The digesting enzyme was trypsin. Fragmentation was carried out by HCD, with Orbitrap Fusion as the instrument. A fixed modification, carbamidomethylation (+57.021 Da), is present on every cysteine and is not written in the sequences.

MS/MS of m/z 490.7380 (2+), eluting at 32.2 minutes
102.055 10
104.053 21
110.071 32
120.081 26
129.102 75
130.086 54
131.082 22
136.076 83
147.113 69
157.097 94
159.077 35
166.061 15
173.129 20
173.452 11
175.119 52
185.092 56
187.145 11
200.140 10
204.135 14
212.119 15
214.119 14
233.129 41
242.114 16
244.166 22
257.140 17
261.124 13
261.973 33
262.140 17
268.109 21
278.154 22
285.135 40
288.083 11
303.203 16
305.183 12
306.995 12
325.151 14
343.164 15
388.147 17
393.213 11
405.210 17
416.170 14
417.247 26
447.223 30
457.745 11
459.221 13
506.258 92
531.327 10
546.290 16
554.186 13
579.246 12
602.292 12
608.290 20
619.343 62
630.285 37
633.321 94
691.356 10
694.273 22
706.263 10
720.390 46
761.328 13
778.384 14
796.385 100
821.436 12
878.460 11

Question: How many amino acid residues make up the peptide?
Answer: Number of residues: 9.

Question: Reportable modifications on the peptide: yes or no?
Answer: Modifications to report: none.

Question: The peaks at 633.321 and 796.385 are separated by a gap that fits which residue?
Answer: That is a gap of 163.064, so it matches tyrosine (Y) (residue mass 163.063).

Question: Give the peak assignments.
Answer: y(1) +K 147.11, y(3) +GV 303.20, y(4) +N 417.25, y(5) +E 546.29, y(6) +S 633.32, y(7) +Y 796.39, y(8)++ +P 447.22, b(2) +SP 185.09, y(1)-H2O 129.10, y(1)-NH3 130.09, a(2) 157.10, SENG internal 388.15, imm. E 102.06, imm. Y 136.08

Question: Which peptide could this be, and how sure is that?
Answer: SPYSENGVK, almost certain
Another precursor seems to contribute: TGTTITTER (2+, m/z 490.26): b(2) 159.08, y(1) 175.12, y(3) 405.21, y(4) 506.26, y(5) 619.34, y(6) 720.39, y(7) 821.44, y(8) 878.46